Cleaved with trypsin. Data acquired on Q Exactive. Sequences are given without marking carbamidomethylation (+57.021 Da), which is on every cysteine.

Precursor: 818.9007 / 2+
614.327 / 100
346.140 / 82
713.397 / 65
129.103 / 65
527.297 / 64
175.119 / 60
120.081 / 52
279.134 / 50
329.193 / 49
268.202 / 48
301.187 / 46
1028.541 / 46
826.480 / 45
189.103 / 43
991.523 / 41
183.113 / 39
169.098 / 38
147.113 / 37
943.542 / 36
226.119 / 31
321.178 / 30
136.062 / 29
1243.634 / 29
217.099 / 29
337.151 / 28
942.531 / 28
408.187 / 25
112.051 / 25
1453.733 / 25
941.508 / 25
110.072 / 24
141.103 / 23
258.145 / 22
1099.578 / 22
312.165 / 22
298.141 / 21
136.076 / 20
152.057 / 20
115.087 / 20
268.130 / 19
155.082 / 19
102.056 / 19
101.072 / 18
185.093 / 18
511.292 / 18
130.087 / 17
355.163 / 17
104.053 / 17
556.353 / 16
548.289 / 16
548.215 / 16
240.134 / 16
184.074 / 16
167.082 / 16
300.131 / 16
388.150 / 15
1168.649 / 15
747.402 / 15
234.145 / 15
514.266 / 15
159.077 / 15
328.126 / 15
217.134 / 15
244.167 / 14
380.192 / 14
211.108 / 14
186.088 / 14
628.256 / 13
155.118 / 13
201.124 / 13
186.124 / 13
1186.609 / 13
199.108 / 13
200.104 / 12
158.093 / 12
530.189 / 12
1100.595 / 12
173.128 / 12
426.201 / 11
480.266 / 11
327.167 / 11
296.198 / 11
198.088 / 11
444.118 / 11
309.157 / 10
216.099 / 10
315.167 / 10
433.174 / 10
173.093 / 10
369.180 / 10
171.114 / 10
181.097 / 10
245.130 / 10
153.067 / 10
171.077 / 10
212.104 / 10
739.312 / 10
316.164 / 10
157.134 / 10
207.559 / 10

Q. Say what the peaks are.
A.
| m/z | ion |
|---|---|
| 614.33 | y6 |
| 713.40 | y7 |
| 527.30 | y5 |
| 175.12 | y1 |
| 329.19 | y3 |
| 1028.54 | y10 |
| 826.48 | y8 |
| 183.11 | b2-H3PO4 |
| 1243.63 | y13 |
| 941.51 | y9 |
| 258.15 | internal-IGS |
| 1099.58 | y11 |
| 312.17 | y3-NH3 |
| 511.29 | b6-H3PO4 |
| 240.13 | internal-IGS-H2O |
| 1186.61 | y12 |
| 158.09 | y1-NH3 |
| 296.20 | b3-H3PO4 |
| 198.09 | internal-GSA-H2O |
| 216.10 | internal-GSA |

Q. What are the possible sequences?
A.
* LS(ph)IGSASDIVSPTPGR (high)

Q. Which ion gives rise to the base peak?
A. m/z 614.327 is assigned as y6, that is, the last 6 residues (SPTPGR), charge 1+.

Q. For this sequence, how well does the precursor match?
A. That is an error of 0.0 ppm, since the calculated m/z is 818.9007.

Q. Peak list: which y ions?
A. y1, y3, y5, y6, y7, y8, y9, y10, y11, y12 and y13.

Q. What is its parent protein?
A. Cytoplasmic dynein 1 intermediate chain 2 (ro-6, Q7S2K7), residues 33 to 48.